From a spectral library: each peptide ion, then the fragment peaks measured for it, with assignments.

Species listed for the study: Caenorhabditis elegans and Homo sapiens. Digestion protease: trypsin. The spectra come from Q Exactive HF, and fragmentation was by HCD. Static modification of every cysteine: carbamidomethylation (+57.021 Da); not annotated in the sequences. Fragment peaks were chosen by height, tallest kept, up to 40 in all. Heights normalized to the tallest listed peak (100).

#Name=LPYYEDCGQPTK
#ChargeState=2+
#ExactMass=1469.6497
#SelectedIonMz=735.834
      mass      I [%] assignment
    102.06         10      Imm-E
    110.07         33
    120.08         26
    126.13         13
    129.10         34     y1-H2O
    130.09         26     y1-NH3
    133.04         12 Imm-C(cam)
    136.08         49      Imm-Y
    147.11         50         y1
    152.06         10
    171.11         13 int(PT-CO)
    173.13         14
    175.12         33
    183.15         64         a2
    187.14         12
    199.11         21    int(PT)
    199.18         13
    201.12         20
    210.06         12
    211.14         88         b2
    213.16          9
    216.10         11
    229.12         10
    233.13         36 int(PY-CO)
    246.18         10
    248.16         30         y2
    258.14          9
    261.12         19    int(PY)
    327.21         12     y3-H2O
    345.21        100         y3
    346.21         14         a3
    374.21         57         b3
    509.27         11         a4
    537.27         20         b4
    666.32         25
    679.29         21      y11²⁺
    690.32         17         y6
    781.34         19         b6
   1097.45         24         y9
   1260.52         15        y10
$$$$
Match probability: 99%

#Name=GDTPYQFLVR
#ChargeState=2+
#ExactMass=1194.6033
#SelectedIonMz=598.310
      mass      I [%] assignment
     84.05         21  Imm-Q-NH3
     84.08         20
     86.10        100    Imm-L/I
     87.06         18
    101.07         18      Imm-Q
    102.06         10
    110.07         30
    120.08         82      Imm-F
    129.10         23
    130.09         16
    136.08         43      Imm-Y
    147.11         24
    157.13         12
    171.11         11
    173.06         15         b2
    175.12         38         y1
    185.16         10
    186.12         12
    200.14         13
    201.12         11
    202.08          9
    228.10          8
    228.13         16
    233.13         38 int(PY-CO)
    244.17         26
    254.15         10
    261.12         18    int(PY)
    274.10          9         b3
    274.19         11         y2
    344.16          9
    387.28          9         y3
    389.18         11
    398.22         12
    461.76         26       y7²⁺
    497.31         10
    503.28         10   y8-H2O²⁺
    534.34         31         y4
    662.40         50         y5
    825.46         40         y6
    922.52         49         y7
$$$$
Match probability: 99%

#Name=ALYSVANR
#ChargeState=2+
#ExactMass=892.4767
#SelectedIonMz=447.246
      mass      I [%] assignment
     70.07         13
     72.08         19      Imm-V
     74.06          9
     84.08          8
     86.10        100    Imm-L/I
     88.04          7
    101.07         14
    102.06          6
    110.07         10
    113.07          7
    120.08         13
    124.04         29
    129.07          9
    129.10         15
    136.08         84      Imm-Y
    141.07          7
    144.07         15
    147.11         14
    157.13         79         a2
    175.12         31         y1
    181.10          7
    185.13         24         b2
    188.04          9
    189.09         19
    191.05          7
    217.08         12
    261.16          7
    272.14          7     y2-NH3
    286.18         15
    336.71         13
    360.20         17         y3
    361.03         11
    385.22         10
    394.22         11
    441.25         18
    459.27         20         y4
    546.30         40         y5
    571.36         13
    688.40         11
    709.36         50         y6
$$$$
Match probability: 99%

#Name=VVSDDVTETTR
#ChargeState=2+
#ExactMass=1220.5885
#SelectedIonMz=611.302
      mass      I [%] assignment
     86.10         20
    101.07         13
    102.06          9      Imm-E
    110.07         36
    120.08         11
    126.06          7
    129.10         40
    130.09         16
    136.08         17
    138.06          8
    143.12         10
    147.11         37
    163.09          8
    169.10          9 int(VS-H2O)
    171.11          7
    171.15        100         a2
    173.13          7 int(VT-CO)
    174.06         10
    175.12         23         y1
    185.09          7
    187.11         17    int(VS)
    199.14         27         b2
    201.12         11    int(VT)
    217.13         15
    223.16         23
    245.13          8
    251.15         23
    318.09          8   int(SDD)
    377.21          7         y3
    389.22         12
    391.23         15
    407.23          7
    506.25         12
    547.29          8
    607.31         18         y5
    706.37         16         y6
    821.40         14         y7
    936.44         12         y8
    970.51         26
   1023.46         80         y9
$$$$
Match probability: 99%

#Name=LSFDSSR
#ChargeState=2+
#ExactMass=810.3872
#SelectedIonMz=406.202
      mass      I [%] assignment
     60.05          4      Imm-S
     70.07         20
     72.08         19
     74.06          6
     84.04          8
     84.08         17
     86.10        100    Imm-L/I
    101.07          5
    102.06          6
    104.05          8
    110.07         18
    112.09          3  Imm-R-NH3
    120.08         39      Imm-F
    128.07          6
    129.10         18
    130.09         10
    136.08         32
    147.11         14
    152.07          3
    155.12          3
    158.09          4     y1-NH3
    173.13         13         a2
    175.12         17         y1
    177.10          5
    187.14          7
    197.13          3
    201.12         16         b2
    215.14          4
    244.17          4
    249.16         18
    260.20          3
    265.12          4
    277.16          3
    288.20          4
    332.16          3     y3-NH3
    349.19         14         y3
    464.21          9         y4
    611.28         12         y5
    680.32          3
    698.31         13         y6
$$$$
Match probability: 99%